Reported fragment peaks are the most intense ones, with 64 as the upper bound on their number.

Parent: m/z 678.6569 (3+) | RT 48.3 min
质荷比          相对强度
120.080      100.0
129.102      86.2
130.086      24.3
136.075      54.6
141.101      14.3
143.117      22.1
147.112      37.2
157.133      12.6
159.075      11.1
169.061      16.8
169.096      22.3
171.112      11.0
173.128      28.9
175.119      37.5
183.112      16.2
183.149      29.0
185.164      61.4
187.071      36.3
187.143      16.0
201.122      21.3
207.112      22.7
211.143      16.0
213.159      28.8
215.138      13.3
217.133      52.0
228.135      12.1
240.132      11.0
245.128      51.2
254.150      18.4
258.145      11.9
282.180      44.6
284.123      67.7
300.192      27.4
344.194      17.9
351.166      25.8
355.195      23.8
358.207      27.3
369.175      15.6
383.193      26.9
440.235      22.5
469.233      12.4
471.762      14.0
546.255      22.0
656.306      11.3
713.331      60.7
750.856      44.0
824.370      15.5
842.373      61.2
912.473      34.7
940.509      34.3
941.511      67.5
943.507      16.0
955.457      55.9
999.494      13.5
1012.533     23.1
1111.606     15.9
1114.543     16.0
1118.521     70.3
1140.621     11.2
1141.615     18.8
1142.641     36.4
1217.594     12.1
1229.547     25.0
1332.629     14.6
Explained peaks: y1 +R 175.119, y3 +QH 440.235, y5 +TD 656.306, y6 +G 713.331, y7 +E 842.373, y8 +L 955.457, y9 +Y 1118.521, y10 +V 1217.594, y13(2+) +PAD 750.856, b2 +EG 187.071, y7-18 824.370, b2-18 169.061, b4-18 369.175, a2 159.075, int(GLS-18) 240.132, int(GLS) 258.145, int(PAD) 284.123, int(PADV) 383.193, int(PADVY) 546.255, imm F 120.080, imm Y 136.075
Top candidate: EGLSFPADVYLEGTDQHR
Match confidence: 99%
Next best: none found
Mods: none
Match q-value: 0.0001
Measured neutral mass: 2032.949 Da

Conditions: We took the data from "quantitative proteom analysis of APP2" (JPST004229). The sample comes from Arabidopsis thaliana. Proteolysis was carried out with trypsin. Fragmentation by HCD; spectra measured on Orbitrap Exploris 480.